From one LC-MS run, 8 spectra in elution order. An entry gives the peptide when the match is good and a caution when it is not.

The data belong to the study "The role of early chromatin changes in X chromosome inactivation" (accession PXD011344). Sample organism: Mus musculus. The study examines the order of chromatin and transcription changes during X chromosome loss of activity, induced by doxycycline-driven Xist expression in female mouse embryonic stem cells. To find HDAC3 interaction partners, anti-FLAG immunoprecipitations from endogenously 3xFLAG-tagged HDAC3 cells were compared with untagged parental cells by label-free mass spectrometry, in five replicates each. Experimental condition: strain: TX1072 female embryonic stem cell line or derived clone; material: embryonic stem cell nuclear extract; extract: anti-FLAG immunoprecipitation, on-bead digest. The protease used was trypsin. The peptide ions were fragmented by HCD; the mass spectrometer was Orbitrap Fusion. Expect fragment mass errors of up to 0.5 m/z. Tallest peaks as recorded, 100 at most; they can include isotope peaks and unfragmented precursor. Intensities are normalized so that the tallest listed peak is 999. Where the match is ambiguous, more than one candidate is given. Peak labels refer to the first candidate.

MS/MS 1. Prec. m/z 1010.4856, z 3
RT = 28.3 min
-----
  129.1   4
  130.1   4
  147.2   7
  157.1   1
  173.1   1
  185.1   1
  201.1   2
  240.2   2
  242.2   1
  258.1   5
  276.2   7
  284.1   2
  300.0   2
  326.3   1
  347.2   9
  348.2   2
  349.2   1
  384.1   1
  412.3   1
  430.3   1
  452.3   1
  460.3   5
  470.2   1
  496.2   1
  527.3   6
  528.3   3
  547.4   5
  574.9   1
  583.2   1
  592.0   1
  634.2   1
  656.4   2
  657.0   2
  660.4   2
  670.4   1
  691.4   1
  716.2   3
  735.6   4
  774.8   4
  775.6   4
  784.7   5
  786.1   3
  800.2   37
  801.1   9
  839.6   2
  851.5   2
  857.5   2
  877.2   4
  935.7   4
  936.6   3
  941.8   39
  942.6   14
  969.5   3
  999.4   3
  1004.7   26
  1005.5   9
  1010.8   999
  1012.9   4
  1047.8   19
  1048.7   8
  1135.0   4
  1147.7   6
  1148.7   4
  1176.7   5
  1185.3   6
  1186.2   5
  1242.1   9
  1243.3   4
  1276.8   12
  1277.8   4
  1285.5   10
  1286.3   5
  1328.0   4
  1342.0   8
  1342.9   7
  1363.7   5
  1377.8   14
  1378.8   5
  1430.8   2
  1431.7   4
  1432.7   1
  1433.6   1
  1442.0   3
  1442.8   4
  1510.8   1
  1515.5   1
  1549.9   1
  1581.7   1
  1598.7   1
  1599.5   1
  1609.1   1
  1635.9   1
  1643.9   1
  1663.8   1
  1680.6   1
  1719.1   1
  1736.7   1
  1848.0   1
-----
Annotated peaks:
* 147.2 = y1
* 276.2 = y2
* 347.2 = y3
* 460.3 = y4
* 547.4 = y5
* 660.4 = y6
* 935.7 = y9
* 1147.7 = y11
* 1430.8 = y14
* 716.2 = y14++
* 185.1 = b2
* 412.3 = b4
* 527.3 = b5
* 656.4 = b6
* 657.0 = b12++
* 800.2 = b15++
* 941.8 = b18++
* 1047.8 = b20++
* 1135.0 = b22++
* 1242.1 = b24++
* 1285.5 = b25++
* 857.5 = b25+++
* 1342.0 = b26++
* 1377.8 = b27++
* 129.1 = y1-H2O
* 258.1 = y2-H2O
* 1176.7 = b23-H2O++
* 157.1 = a2
* 1004.7 = precursor-H2O+++
* 936.6 = y9 iso1
* 1148.7 = y11 iso1
Rank 1: ALARDQ(deam)ANEGRESAEPGEPDSSTLSLAEK [possible, 55%] or ALARDQAN(deam)EGRESAEPGEPDSSTLSLAEK [unlikely, 5%] or other [possible, 40%]
Localization is not certain.

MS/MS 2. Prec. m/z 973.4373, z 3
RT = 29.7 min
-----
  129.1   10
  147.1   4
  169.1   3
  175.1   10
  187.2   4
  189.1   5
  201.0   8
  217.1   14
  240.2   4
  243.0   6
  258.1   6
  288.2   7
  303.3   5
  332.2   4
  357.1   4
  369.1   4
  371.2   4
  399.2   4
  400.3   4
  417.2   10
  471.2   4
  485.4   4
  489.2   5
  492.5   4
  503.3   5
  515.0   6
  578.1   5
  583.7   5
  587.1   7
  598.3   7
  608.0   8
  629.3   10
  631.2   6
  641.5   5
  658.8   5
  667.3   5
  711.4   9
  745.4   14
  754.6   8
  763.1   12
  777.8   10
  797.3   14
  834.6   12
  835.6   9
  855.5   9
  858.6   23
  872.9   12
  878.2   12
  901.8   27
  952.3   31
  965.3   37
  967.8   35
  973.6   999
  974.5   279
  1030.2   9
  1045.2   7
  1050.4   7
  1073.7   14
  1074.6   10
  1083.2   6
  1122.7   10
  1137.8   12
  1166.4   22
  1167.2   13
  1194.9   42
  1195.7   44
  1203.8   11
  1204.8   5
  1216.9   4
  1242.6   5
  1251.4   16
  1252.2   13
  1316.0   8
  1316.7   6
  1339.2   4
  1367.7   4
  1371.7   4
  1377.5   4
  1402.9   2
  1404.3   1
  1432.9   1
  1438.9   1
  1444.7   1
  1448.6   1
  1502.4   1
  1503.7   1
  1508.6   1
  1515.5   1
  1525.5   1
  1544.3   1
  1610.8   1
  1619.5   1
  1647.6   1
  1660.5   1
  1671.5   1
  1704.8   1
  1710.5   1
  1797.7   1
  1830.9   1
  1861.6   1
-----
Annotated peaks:
* 175.1 = y1
* 515.0 = y9++
* 754.6 = y14++
* 503.3 = y14+++
* 965.3 = y18++
* 1030.2 = y19++
* 1073.7 = y20++
* 1137.8 = y22++
* 1166.4 = y23++
* 777.8 = y23+++
* 1194.9 = y24++
* 1251.4 = y25++
* 834.6 = y25+++
* 1316.0 = y26++
* 217.1 = b2
* 288.2 = b3
* 417.2 = b4
* 901.8 = b19++
* 369.1 = y4-NH3
* 745.4 = y14-H2O++
* 399.2 = b4-H2O
* 189.1 = a2
Rank 1: SEAELGGGASEDGHLSFTGSDRDQQGPGR via the M+1 peak [probable, 85%] or SEAELGGGASEDGHLSFTGSDRDQQ(deam)GPGR [unlikely, 10%]
The 1 Da shift has two readings: isotope or deamidation.
Modifications: none
Bond coverage: 13 of 28
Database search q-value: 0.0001
Protein match: Dystonin (Dst, Q91ZU6)

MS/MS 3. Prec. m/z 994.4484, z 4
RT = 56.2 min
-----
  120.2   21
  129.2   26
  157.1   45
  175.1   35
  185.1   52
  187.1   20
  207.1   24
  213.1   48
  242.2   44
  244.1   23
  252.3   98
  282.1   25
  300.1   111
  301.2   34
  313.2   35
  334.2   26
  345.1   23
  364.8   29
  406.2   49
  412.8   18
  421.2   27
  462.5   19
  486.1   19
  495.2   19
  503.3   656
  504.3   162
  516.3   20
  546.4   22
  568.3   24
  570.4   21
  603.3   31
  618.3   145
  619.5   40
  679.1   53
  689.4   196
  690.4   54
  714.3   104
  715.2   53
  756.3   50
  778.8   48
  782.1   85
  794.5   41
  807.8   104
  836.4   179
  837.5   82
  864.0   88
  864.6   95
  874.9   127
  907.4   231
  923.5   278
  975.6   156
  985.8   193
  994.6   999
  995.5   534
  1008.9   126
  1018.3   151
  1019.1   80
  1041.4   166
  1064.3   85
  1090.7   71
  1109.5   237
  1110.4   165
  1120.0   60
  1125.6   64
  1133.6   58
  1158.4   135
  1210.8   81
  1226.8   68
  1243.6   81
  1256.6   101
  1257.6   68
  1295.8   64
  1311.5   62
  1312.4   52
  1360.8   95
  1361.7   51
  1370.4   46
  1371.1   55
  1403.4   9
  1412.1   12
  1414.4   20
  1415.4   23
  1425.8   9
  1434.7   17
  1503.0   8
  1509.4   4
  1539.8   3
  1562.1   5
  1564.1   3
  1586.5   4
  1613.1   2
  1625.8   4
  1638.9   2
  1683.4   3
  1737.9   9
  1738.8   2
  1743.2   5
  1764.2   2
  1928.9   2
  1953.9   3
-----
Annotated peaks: -
Rank 1: not identified

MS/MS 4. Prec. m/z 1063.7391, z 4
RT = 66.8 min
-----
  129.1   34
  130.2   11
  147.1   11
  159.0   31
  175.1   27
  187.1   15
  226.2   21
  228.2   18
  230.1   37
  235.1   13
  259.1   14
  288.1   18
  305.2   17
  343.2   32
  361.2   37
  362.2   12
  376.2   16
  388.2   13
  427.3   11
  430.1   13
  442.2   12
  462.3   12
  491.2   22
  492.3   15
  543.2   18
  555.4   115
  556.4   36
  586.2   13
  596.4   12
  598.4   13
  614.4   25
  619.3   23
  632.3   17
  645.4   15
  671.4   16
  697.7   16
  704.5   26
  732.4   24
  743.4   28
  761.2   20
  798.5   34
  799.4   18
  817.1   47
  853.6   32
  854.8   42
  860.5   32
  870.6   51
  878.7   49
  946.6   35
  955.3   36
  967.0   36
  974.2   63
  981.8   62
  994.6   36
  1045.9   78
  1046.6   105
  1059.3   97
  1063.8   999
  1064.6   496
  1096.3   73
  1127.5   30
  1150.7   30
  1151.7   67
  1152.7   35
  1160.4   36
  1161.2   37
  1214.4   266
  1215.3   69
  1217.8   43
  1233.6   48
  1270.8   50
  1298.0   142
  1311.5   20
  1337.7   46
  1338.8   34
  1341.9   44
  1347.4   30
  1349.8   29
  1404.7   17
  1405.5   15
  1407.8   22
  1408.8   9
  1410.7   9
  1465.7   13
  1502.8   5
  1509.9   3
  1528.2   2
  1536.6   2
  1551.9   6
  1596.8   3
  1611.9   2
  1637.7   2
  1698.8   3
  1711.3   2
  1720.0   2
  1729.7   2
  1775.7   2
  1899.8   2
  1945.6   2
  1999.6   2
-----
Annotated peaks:
* 175.1 = y1
* 288.1 = y2
* 555.4 = y5
* 1311.5 = y11
* 1046.6 = y18++
* 1096.3 = y19++
* 1160.4 = y20++
* 1347.4 = y23++
* 1404.7 = y24++
* 1298.0 = y33+++
* 1341.9 = y34+++
* 230.1 = b2
* 361.2 = b3
* 743.4 = b7
* 967.0 = b16++
* 1233.6 = b31+++
* 1151.7 = y20-H2O++
* 343.2 = b3-H2O
* 1349.8 = b23-H2O++
* 430.1 = a4
* 159.0 = imm W
* 362.2 = b3 iso1
* 556.4 = y5 iso1
Rank 1: TKMPGEVQEEEWDEEDEVEEEAPKPDHFIQ(deam)DPAVLR [unlikely, 30%] or TKMPGEVQEEEWDEEDEVEEEAPKPDHFIQDPAVLR via the M+1 peak [unlikely, 30%] or other [possible, 40%]
The 1 Da shift has two readings: isotope or deamidation.

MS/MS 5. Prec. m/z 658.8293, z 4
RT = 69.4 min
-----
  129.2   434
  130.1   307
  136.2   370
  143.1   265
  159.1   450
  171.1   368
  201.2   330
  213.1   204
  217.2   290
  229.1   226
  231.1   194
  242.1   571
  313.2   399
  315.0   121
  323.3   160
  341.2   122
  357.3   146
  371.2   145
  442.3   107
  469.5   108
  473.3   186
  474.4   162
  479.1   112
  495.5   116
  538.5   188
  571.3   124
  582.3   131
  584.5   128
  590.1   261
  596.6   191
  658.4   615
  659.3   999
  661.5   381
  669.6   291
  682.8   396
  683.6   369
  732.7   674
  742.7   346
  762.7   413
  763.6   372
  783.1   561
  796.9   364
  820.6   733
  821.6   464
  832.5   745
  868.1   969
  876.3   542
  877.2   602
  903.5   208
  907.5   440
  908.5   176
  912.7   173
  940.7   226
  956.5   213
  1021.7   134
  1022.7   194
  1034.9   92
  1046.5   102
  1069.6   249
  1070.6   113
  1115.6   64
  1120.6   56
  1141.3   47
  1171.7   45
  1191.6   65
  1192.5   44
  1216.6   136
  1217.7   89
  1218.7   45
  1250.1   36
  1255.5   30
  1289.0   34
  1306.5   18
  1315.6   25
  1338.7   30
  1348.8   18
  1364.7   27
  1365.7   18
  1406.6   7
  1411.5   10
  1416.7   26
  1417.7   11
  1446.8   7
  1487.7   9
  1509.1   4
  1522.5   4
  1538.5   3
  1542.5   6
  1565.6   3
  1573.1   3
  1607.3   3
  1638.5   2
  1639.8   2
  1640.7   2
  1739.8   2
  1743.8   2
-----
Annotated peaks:
* 473.3 = y4
* 538.5 = y9++
* 582.3 = y10++
* 1364.7 = y12
* 732.7 = y13++
* 783.1 = y14++
* 876.3 = y15++
* 584.5 = y15+++
* 940.7 = y16++
* 231.1 = b2
* 1022.7 = b17++
* 129.2 = y1-H2O
* 213.1 = b2-H2O
* 341.2 = b3-H2O
* 442.3 = b4-H2O
* 571.3 = y5-NH3 or b5-H2O
* 682.8 = y12++ or b11-H2O++
* 136.2 = imm Y
* 159.1 = imm W
* 1365.7 = y12 iso1
Rank 1: ETQTEYEWTVDSSKLVFDGLRK via the M+1 peak [confident, 99%]
Modifications: none
Bond coverage: 10 of 21
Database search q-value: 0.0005
Protein match: Desmoplakin (Dsp, E9Q557)

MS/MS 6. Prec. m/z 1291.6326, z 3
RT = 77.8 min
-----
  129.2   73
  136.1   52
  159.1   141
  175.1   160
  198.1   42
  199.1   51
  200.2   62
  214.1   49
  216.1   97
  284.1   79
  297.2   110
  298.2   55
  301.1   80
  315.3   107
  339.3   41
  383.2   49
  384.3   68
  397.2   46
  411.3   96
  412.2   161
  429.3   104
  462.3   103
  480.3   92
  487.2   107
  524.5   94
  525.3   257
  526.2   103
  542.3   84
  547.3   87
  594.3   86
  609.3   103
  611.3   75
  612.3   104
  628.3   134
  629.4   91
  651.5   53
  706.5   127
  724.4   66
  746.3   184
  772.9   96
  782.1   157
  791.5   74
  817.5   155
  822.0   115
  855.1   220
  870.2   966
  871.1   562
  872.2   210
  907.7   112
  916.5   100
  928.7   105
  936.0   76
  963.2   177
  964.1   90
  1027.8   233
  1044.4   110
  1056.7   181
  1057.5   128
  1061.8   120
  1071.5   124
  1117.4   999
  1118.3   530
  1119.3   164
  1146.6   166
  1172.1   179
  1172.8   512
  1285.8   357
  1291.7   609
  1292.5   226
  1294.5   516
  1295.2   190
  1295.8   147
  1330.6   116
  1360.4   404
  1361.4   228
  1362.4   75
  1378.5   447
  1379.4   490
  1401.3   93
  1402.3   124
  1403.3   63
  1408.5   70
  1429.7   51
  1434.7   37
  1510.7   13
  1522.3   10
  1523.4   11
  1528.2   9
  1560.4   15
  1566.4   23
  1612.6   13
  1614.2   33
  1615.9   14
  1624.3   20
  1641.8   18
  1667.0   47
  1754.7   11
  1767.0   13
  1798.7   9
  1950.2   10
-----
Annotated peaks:
* 175.1 = y1
* 462.3 = y4
* 609.3 = y5
* 746.3 = y6
* 817.5 = y7
* 916.5 = y8
* 1044.4 = y9
* 1172.8 = y10
* 651.5 = y11++
* 1429.7 = y12
* 1615.9 = y13
* 1071.5 = y18++
* 1294.5 = y22++
* 1330.6 = y23++
* 1378.5 = y24++
* 1566.4 = y28++
* 216.1 = b2
* 315.3 = b3
* 429.3 = b4
* 542.3 = b5
* 1117.4 = b11
* 198.1 = b2-H2O
* 199.1 = b2-NH3
* 297.2 = b3-H2O
* 411.3 = b4-H2O
* 412.2 = b4-NH3
* 524.5 = b5-H2O
* 525.3 = b5-NH3
* 611.3 = b6-H2O
* 612.3 = b6-NH3
* 724.4 = b7-H2O
* 1056.7 = b21-H2O++
* 136.1 = imm Y
* 159.1 = imm W
* 526.2 = b5-NH3 iso1
* 1118.3 = b11 iso1
Rank 1: QSVNISLSGCQPAPEGYSPTLQWQQ(deam)QQVAHFSTVR [likely, 65%] or QSVNISLSGCQPAPEGYSPTLQWQ(deam)QQQVAHFSTVR [unlikely, 15%] or QSVNISLSGCQPAPEGYSPTLQWQQQ(deam)QVAHFSTVR [unlikely, 10%]
Localization is not certain.
Protein match: Gem-associated protein 2 (Gemin2, Q9CQQ4)

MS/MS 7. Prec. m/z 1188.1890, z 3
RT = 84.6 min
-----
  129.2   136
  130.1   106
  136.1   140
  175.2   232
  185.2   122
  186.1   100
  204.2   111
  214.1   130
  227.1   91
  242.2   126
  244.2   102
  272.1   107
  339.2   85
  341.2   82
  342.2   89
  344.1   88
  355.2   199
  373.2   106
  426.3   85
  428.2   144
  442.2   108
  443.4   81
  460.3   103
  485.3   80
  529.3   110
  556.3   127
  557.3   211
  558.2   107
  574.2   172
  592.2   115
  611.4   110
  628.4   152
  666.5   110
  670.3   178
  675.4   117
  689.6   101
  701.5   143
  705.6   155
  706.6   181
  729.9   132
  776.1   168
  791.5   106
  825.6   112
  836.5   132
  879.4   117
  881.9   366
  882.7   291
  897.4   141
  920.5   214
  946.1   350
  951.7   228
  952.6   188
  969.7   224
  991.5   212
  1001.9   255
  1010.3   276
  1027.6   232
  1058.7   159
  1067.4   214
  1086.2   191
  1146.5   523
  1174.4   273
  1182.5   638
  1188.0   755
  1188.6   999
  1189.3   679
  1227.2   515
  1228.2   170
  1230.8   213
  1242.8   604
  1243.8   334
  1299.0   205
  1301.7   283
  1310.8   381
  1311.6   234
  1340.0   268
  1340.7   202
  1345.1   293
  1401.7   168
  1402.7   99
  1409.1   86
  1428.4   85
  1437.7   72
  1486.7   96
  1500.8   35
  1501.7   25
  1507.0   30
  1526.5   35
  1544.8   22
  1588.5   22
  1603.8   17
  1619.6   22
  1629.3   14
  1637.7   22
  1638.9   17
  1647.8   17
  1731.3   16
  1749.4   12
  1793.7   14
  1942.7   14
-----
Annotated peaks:
* 204.2 = y2
* 428.2 = y4
* 557.3 = y5
* 670.3 = y6
* 969.7 = y9
* 485.3 = y9++
* 1401.7 = y13
* 701.5 = y13++
* 1500.8 = y14
* 1647.8 = y15
* 881.9 = y16++
* 946.1 = y17++
* 1027.6 = y18++
* 1310.8 = y23++
* 1437.7 = y25++
* 991.5 = y26+++
* 1637.7 = y29++
* 1731.3 = y31++
* 592.2 = b6
* 129.2 = y1-H2O
* 1345.1 = y24-H3PO4++
* 185.2 = b2-H2O
* 272.1 = b3-H2O
* 373.2 = b4-H2O
* 460.3 = b5-H2O
* 574.2 = b6-H2O
* 175.2 = a2
* 1182.5 = precursor-H2O+++
* 136.1 = imm Y
* 1402.7 = y13 iso1
* 1501.7 = y14 iso1
Rank 1: TTSTSNPSS(ph)PAPDWYKDFVTDTDAEVLEHSGK [probable, 95%]
Modifications: phosphorylation on S9
Bond coverage: 16 of 31
Protein match: Transcriptional regulator ATRX (Atrx, Q61687)

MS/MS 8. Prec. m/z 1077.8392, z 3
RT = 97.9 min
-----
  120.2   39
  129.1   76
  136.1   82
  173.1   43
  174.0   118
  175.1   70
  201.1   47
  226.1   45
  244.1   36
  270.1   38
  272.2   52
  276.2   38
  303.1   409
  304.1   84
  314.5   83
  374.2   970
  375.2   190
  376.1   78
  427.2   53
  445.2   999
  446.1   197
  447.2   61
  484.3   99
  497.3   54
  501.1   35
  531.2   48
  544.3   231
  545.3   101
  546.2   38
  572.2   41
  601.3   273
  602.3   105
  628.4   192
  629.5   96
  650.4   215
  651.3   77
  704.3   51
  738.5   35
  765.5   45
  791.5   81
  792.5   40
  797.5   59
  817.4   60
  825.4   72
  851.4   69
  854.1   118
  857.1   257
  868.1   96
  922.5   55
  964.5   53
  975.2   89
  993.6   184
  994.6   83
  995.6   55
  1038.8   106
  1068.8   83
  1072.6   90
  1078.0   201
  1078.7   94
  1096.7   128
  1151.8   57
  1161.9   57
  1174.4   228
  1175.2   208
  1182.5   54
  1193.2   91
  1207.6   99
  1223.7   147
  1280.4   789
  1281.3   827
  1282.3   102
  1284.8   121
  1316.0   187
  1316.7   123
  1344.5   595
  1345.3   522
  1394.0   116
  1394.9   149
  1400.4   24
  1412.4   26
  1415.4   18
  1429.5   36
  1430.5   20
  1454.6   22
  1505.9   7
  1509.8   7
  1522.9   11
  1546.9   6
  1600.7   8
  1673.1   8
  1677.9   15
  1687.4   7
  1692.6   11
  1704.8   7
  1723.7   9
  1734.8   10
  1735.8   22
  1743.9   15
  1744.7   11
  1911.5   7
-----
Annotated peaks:
* 303.1 = y2
* 650.4 = y5
* 765.5 = y6
* 993.6 = y8
* 497.3 = y8++
* 1223.7 = y10
* 1677.9 = y14
* 1734.8 = y15
* 868.1 = y15++
* 1038.8 = y19++
* 1174.4 = y22++
* 1280.4 = y24++
* 854.1 = y24+++
* 1316.0 = y25++
* 1344.5 = y26++
* 1394.0 = y27++
* 1429.5 = y28++
* 1284.8 = b13
* 129.1 = y1-H2O
* 817.4 = b18-H2O++
* 276.2 = a2
* 136.1 = imm Y
* 651.3 = y5 iso1
* 994.6 = y8 iso1
Rank 1: (carb)-MEAAVGAPDGVDQGGVGPLEDETPMDAYLRK [probable, 85%] or other [unlikely, 15%]
Modifications: carbamylation on the N-terminus
Bond coverage: 15 of 30
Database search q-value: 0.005
Protein match: OTU domain-containing protein 4 (Otud4, B2RRE7)